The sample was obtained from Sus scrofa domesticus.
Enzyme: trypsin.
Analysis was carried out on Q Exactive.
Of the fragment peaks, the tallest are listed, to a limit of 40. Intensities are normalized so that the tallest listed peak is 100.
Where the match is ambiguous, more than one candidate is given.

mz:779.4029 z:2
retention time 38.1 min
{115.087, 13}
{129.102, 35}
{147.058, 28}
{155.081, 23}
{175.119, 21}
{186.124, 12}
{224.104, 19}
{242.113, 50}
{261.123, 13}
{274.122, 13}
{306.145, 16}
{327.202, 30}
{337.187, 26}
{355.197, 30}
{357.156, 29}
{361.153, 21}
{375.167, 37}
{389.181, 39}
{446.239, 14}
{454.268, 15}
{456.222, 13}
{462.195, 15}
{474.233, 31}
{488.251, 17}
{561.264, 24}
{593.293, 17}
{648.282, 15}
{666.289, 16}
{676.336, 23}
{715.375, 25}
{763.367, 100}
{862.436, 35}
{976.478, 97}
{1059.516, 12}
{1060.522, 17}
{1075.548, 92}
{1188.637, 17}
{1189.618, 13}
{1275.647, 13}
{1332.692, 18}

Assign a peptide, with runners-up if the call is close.
* GAPGSIVNVSSQASQR	secure, 99%

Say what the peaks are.
175.119 y1 | 676.336 y6 | 763.367 y7 | 862.436 y8 | 976.478 y9 | 1075.548 y10 | 1188.637 y11 | 1332.692 y13 | 715.375 y14++ | 155.081 internal-PG | 224.104 internal-PGS-H2O | 242.113 internal-PGS | 327.202 internal-IVN | 355.197 internal-PGSI | 454.268 internal-PGSIV

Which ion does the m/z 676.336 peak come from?
m/z 676.336 corresponds to y6, i.e. the last 6 residues (SQASQR), charge 1+.

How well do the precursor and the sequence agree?
Computed m/z 779.4026, giving +0.4 ppm error.